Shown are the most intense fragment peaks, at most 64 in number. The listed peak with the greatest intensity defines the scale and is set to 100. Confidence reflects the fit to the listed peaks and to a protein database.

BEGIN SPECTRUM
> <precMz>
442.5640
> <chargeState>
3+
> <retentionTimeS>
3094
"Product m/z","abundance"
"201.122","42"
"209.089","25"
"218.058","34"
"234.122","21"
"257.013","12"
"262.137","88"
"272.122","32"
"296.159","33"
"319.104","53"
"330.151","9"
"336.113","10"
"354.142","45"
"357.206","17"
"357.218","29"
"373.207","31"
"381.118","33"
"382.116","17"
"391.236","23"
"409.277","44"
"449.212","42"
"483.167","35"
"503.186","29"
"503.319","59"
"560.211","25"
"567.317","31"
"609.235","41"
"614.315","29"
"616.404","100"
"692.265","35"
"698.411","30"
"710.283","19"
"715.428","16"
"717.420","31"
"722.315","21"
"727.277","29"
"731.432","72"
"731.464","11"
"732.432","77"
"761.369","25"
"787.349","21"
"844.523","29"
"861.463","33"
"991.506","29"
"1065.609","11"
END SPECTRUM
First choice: TC(cam)GYIDILKDK
Confidence: confident
Modifications: carbamidomethylation on C2; Theoretical neutral mass: 1324.6697 Da; Precursor mass error: +0.4 ppm; Explained intensity: 32%; Backbone bonds with an ion: 6 of 10; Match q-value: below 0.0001; Protein: Alpha-glycosyltransferase-like protein Glycosyltransferase family 4 (Fjoh_0338, A5FN53); Protein positions: 117-127; Protein's organism: Flavobacterium johnsoniae; Stretches of unproven order: T1-G3, L8-K9, D10-K11
Annotated peaks:
262.14 y2
319.10 b3
357.22 y6-18^2+
373.21 y3-17
503.32 y4
616.40 y5
710.28 b6
731.43 y6
844.52 y7

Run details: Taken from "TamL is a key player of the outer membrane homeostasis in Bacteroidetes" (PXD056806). The sample was taken from Flavobacterium johnsoniae. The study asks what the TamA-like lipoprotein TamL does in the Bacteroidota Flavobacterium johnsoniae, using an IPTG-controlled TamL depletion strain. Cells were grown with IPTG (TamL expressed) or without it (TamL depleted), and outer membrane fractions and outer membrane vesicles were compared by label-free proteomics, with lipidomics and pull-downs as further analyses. Protease used: trypsin. MS/MS acquired on timsTOF Pro.